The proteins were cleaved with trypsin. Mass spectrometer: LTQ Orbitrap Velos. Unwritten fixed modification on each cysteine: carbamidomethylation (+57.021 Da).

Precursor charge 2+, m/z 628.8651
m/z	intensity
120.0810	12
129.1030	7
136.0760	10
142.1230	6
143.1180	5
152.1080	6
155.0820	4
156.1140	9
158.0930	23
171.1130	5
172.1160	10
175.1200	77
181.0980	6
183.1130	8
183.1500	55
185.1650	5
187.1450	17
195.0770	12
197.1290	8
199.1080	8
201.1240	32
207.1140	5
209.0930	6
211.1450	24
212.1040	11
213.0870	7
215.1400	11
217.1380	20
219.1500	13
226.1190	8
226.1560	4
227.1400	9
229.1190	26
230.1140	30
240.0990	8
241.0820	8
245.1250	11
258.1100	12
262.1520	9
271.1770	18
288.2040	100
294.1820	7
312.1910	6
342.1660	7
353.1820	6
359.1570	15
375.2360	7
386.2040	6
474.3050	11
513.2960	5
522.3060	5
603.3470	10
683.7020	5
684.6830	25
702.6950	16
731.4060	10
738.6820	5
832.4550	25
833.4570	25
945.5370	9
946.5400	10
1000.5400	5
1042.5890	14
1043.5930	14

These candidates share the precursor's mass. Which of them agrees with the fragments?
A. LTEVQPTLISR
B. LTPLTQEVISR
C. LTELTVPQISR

The answer is B, LTPLTQEVISR.

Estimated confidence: 99%
Labelled peaks:
m/z 158.0930: y1-17
m/z 175.1200: y1
m/z 187.1450: a2
m/z 197.1290: b2-18
m/z 215.1400: b2
m/z 245.1250: y2-17
m/z 262.1520: y2
m/z 294.1820: b3-18
m/z 312.1910: b3
m/z 359.1570: int TQE
m/z 375.2360: y3
m/z 474.3050: y4
m/z 603.3470: y5
m/z 731.4060: y6
m/z 832.4550: y7
m/z 833.4570: y7 iso1
m/z 945.5370: y8
m/z 946.5400: y8 iso1
m/z 1042.5890: y9
m/z 1043.5930: y9 iso1